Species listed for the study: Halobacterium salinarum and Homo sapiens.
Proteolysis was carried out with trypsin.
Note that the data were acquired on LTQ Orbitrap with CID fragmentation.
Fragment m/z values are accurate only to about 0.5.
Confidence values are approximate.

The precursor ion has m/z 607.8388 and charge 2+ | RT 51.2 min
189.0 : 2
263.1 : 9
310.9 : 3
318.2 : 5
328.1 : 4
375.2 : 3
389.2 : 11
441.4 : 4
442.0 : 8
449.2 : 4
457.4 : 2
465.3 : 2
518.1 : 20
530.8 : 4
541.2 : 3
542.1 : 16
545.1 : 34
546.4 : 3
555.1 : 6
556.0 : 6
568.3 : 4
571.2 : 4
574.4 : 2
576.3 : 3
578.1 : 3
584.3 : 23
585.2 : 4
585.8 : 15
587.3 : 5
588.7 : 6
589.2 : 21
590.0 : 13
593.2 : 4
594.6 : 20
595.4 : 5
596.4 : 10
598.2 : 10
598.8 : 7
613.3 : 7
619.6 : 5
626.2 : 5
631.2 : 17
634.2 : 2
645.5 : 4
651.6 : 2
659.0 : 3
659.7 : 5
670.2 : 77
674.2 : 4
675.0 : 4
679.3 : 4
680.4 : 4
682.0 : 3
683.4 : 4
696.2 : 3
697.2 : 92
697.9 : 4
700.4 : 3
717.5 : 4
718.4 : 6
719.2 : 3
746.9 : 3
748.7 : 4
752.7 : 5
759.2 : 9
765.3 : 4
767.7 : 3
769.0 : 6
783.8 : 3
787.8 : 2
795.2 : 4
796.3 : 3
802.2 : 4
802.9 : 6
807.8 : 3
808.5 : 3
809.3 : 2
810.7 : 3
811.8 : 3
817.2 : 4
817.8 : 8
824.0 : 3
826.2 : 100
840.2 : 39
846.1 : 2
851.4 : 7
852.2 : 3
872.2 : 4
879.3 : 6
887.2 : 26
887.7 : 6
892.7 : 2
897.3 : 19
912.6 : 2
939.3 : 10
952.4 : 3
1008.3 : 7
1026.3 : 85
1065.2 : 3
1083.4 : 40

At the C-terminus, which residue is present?
L/I, leucine or isoleucine.

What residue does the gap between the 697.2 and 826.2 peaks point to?
The difference is 129.0, which corresponds to glutamate (E), residue mass 129.0.

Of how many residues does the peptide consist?
Residues: 11.

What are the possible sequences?
TILQQLEAEGL, 90%

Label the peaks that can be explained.
189.0 is y_2 | 328.1 is b_3 | 389.2 is y_4 | 518.1 is y_5 | 584.3 is b_5 | 585.2 is b_5+i | 631.2 is y_6 | 679.3 is b_6-H2O | 697.2 is b_6 | 759.2 is y_7 | 826.2 is b_7 | 879.3 is b_8-H2O | 887.2 is y_8 | 897.3 is b_8 | 1008.3 is b_9-H2O | 1026.3 is b_9 | 1083.4 is b_10

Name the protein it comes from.
Small ribosomal subunit protein eS19 (rps19e, Q9HNP2, Halobacterium salinarum), residues 102 to 112.

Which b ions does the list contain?
b3, b5, b6, b7, b8, b9 and b10.

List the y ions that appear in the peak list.
y2, y4, y5, y6, y7 and y8.

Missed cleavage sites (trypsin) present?
No.